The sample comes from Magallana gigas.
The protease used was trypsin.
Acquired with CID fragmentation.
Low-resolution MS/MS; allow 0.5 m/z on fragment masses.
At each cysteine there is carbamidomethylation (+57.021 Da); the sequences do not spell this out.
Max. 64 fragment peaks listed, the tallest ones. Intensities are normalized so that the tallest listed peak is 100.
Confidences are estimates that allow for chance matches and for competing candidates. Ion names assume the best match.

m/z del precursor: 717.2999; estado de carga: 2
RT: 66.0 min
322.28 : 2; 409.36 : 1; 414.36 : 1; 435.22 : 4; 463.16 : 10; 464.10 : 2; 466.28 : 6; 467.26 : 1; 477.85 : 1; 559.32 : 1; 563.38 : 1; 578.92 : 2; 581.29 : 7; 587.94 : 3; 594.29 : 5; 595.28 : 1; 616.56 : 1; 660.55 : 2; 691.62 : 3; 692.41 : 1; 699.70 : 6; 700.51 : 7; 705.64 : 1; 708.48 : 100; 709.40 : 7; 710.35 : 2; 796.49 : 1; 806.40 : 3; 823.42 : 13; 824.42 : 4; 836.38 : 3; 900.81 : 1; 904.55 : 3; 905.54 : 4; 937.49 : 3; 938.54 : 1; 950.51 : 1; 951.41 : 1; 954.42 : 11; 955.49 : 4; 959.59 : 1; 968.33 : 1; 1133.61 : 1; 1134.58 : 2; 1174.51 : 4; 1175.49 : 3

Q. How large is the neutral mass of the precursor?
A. A neutral mass of 1432.585 Da follows from (m/z − 1.00728) × 2.

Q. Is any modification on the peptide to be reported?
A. No.

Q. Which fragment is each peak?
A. 466.28 is y_4, 581.29 is y_5 +D, 823.42 is y_7 +NQ, 954.42 is y_8 +M, 1174.51 is y_10 +GY, 587.94 is y_10^2, 806.40 is y_7-NH3, 937.49 is y_8-NH3, 463.16 is b_4-NH3, 594.29 is b_5-NH3, 836.38 is b_7-NH3, 708.48 is precursor-H2O^2, 464.10 is b_4-NH3+i, 467.26 is y_4+i, 595.28 is b_5-NH3+i, 824.42 is y_7+i, 938.54 is y_8-NH3+i, 955.49 is y_8+i, 1175.49 is y_10+i

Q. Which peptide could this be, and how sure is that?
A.
#1 QMGYMNQDGSFR [99%]

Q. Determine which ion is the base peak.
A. m/z 708.48 is labelled precursor-H2O^2, which refers to the whole peptide after loss of water.

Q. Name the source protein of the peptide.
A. CD109 antigen (CGI_10023706, K1QTV1), residues 1456 to 1467 (shared; other genes: 1).

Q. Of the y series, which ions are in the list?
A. y4, y5, y7, y8 and y10.

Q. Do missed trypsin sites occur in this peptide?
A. Missed cleavages: none.